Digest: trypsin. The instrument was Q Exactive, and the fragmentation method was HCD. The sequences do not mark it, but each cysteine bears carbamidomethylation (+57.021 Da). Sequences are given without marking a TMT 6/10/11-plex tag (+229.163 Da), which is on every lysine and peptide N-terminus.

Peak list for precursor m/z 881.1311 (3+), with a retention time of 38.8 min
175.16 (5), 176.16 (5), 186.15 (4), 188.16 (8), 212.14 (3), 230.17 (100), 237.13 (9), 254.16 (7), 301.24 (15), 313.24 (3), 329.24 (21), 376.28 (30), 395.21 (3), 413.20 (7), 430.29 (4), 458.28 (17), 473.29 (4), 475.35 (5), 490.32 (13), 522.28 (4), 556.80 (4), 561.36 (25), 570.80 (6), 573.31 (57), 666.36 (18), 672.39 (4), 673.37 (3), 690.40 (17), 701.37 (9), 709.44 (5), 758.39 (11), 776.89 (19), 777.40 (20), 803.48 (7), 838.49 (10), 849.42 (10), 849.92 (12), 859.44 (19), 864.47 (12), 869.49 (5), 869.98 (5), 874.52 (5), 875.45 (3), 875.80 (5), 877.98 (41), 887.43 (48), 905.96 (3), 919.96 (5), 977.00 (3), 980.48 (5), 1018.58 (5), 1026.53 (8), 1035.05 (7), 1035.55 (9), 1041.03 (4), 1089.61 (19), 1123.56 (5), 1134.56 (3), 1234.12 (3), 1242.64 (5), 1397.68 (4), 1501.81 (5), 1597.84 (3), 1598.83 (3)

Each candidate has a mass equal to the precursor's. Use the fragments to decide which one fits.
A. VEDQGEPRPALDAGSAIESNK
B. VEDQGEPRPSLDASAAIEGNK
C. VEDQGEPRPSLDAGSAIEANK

Candidate C.

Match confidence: very high
Ions assigned:
whole tag	230.17
internal PR	254.16
a1	301.24
b1	329.24
y1	376.28
internal PSLD	413.20
a2	430.29
b2	458.28
y2-NH3	473.29
y2	490.32
y3	561.36
b8^2	570.80
b3	573.31
internal PRPSLD	666.36
y4-H2O	672.39
y4-NH3	673.37
y4	690.40
b4	701.37
b5	758.39
b12^2	776.89
b12^2+i	777.40
y5	803.48
a6	859.44
y6	874.52
p-NH3^3	875.45
y15^2	877.98
b6	887.43
b16^2	919.96
y8	1018.58
y18-NH3^2	1026.53
y18^2	1035.05
y18^2+i	1035.55
b18^2	1041.03
y9	1089.61
b8-NH3	1123.56
y13	1501.81